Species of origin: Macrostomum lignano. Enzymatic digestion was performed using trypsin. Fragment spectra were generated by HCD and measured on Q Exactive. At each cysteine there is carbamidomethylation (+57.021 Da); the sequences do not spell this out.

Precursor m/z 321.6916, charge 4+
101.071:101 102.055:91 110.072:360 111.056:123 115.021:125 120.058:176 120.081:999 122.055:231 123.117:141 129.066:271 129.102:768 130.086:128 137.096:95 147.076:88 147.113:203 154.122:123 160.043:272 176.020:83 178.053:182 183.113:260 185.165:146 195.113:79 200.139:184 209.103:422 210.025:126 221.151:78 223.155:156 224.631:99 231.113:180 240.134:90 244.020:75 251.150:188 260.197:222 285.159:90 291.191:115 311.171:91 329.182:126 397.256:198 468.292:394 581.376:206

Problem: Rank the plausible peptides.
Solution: AKEFQVLAHIK (99%)

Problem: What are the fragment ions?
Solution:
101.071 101 Q immonium
102.055 91 E immonium
110.072 360 H immonium
111.056 123 none
115.021 125 none
120.058 176 none
120.081 999 F immonium
122.055 231 none
123.117 141 none
129.066 271 none
129.102 768 y1-H2O
130.086 128 y1-NH3
137.096 95 none
147.076 88 none
147.113 203 y1
154.122 123 none
160.043 272 none
176.020 83 none
178.053 182 none
183.113 260 b2-NH3
185.165 146 none
195.113 79 none
200.139 184 b2
209.103 422 internal AH
210.025 126 none
221.151 78 none
223.155 156 internal HI-CO
224.631 99 none
231.113 180 none
240.134 90 none
244.020 75 none
251.150 188 internal HI
260.197 222 y2
285.159 90 none
291.191 115 y5^2+
311.171 91 b3-H2O
329.182 126 b3
397.256 198 y3
468.292 394 y4
581.376 206 y5